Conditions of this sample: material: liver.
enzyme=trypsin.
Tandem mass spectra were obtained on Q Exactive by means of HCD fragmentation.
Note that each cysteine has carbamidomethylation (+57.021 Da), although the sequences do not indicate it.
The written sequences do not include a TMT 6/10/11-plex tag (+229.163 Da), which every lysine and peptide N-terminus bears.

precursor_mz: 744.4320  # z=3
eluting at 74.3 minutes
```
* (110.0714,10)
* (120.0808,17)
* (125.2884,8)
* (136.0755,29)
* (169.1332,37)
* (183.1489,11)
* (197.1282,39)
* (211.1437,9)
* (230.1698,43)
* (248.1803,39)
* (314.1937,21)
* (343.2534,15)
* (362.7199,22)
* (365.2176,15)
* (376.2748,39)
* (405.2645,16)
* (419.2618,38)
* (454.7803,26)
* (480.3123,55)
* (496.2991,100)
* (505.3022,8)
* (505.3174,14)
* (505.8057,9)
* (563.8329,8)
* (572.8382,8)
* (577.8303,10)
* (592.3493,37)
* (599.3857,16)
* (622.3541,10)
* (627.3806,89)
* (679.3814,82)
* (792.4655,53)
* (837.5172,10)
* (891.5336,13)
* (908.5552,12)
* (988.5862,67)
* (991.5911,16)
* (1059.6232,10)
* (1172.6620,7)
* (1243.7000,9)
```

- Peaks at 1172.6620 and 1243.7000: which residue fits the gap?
  For a gap of 71.0380, the match is alanine (A), with residue mass 71.0371.

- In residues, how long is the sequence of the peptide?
  16 residues.

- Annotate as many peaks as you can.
  376.2748: y(1) +K, 505.3174: y(2) +E, 592.3493: y(3) +S, 679.3814: y(4) +S, 792.4655: y(5) +I, 891.5336: y(6) +V, 988.5862: y(7) +P, 1059.6232: y(8) +A, 343.2534: b(1) +I, 480.3123: b(2) +H, 627.3806: b(3) +F, 314.1937: b(3)^2, 362.7199: b(4)^2 +P, 837.5172: b(5) +L, 419.2618: b(5)^2, 908.5552: b(6) +A, 454.7803: b(6)^2, 505.3022: b(7)^2 +T, 1172.6620: b(8) +Y, 1243.7000: b(9) +A, 622.3541: b(9)^2, 991.5911: b(7)-18, 496.2991: b(7)-18^2, 577.8303: b(8)-18^2, 599.3857: a(3), 169.1332: int. PV-28, 183.1489: int. PL-28, 197.1282: int. PV, 211.1437: int. PL, 110.0714: immonium H, 120.0808: immonium F, 136.0755: immonium Y, 230.1698: cleaved tag, 505.8057: b(7)^2 M+1

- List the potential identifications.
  {"IHFPLATYAPVISSEK": "almost certain, 99%"}